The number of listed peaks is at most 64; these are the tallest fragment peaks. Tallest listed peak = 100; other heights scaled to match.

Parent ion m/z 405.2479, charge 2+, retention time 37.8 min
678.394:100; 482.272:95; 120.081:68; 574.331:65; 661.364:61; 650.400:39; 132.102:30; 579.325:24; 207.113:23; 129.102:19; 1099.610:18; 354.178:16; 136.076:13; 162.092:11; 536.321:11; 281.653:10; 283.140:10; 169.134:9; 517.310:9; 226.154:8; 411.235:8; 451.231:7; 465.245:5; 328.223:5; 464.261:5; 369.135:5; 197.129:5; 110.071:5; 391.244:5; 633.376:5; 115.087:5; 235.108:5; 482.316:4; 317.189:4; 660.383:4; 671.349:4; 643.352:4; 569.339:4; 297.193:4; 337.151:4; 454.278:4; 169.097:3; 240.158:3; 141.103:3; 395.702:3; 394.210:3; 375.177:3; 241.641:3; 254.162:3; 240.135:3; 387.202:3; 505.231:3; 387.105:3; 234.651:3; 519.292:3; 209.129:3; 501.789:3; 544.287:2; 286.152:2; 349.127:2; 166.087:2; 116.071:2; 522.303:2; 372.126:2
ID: KPGQAPVL - 99%
Calculated mass: 808.4807 Da | Error: +0.7 ppm | Share of listed intensity explained: 58% | Bond coverage: 5 of 7 | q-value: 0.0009 | Neutral mass: 808.481 Da
Marked peaks: {"132.102": "y1", "141.103": "AP-CO internal", "169.097": "AP internal", "169.134": "PV-CO internal", "197.129": "PV internal", "209.129": "b2-NH3", "226.154": "b2", "241.641": "b5²⁺", "281.653": "b6-NH3²⁺", "283.140": "PGQ internal", "328.223": "y3", "354.178": "PGQA internal", "394.210": "b4-NH3", "411.235": "b4", "451.231": "PGQAP internal", "454.278": "a5", "464.261": "b5-H2O", "465.245": "b5-NH3", "482.272": "b5", "579.325": "b6", "650.400": "a7", "660.383": "b7-H2O", "661.364": "b7-NH3", "678.394": "b7"}

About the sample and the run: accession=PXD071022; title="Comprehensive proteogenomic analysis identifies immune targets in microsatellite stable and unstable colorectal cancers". The specimen is from Homo sapiens. Conditions of this sample: material: primary tumor tissue (colon); clinical group: colorectal adenocarcinoma; extract: HLA class I peptides (W6/32 immunoprecipitation). Digestion protocol: none (no protease). Instrument = Orbitrap Ascend.